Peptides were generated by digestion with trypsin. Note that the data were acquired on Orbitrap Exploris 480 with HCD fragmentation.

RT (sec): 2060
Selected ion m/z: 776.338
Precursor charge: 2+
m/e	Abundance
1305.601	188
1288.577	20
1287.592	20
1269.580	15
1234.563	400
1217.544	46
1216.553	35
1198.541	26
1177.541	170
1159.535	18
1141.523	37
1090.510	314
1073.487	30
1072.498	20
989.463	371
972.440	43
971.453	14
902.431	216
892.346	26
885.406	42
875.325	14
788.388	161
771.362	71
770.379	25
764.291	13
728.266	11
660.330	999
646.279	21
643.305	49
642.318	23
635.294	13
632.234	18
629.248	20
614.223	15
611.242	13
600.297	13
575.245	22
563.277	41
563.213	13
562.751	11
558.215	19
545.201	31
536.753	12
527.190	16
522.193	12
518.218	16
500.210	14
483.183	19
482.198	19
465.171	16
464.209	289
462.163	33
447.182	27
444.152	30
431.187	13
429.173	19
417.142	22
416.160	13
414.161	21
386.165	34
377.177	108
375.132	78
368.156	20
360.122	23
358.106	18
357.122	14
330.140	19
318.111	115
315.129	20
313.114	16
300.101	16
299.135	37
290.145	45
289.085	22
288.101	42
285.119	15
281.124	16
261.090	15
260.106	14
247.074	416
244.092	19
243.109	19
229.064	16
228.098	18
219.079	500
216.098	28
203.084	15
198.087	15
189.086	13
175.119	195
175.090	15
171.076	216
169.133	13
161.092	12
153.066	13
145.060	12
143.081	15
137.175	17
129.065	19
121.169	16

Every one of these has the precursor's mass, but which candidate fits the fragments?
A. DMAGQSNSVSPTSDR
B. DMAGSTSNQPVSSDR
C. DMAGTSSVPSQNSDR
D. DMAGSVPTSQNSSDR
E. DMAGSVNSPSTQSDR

B fits best. b and y ions that find a matching peak: 9 for A, 20 for B, 12 for C, 12 for D and 11 for E.

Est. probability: 99%
Assignments:
- int(AG), 129.065
- int(GS), 145.060
- int(ST-CO), 161.092
- int(ST-H2O), 171.076
- int(MA-CO), 175.090
- y(1), 175.119
- int(ST), 189.086
- int(AGS-H2O), 198.087
- int(MA), 203.084
- int(AGS), 216.098
- a(2), 219.079
- b(2)-H2O, 229.064
- int(NQ), 243.109
- b(2), 247.074
- int(MAG), 260.106
- y(2), 290.145
- b(3)-H2O, 300.101
- b(3), 318.111
- int(SNQ), 330.140
- b(4)-H2O, 357.122
- b(4), 375.132
- y(3), 377.177
- int(TSNQ), 431.187
- b(5)-H2O, 444.152
- y(4)-NH3, 447.182
- b(5), 462.163
- y(4), 464.209
- y(10)-H2O²⁺, 536.753
- b(6)-H2O, 545.201
- b(6), 563.213
- y(5), 563.277
- b(7)-H2O, 632.234
- y(6)-H2O, 642.318
- y(6)-NH3, 643.305
- y(6), 660.330
- b(8), 764.291
- y(7)-H2O, 770.379
- y(7)-NH3, 771.362
- y(7), 788.388
- b(9)-NH3, 875.325
- y(8)-NH3, 885.406
- b(9), 892.346
- y(8), 902.431
- y(9)-H2O, 971.453
- y(9)-NH3, 972.440
- y(9), 989.463
- y(10)-H2O, 1072.498
- y(10)-NH3, 1073.487
- y(10), 1090.510
- y(11)-H2O, 1159.535
- y(11), 1177.541
- y(12)-H2O, 1216.553
- y(12)-NH3, 1217.544
- y(12), 1234.563
- y(13)-H2O, 1287.592
- y(13)-NH3, 1288.577
- y(13), 1305.601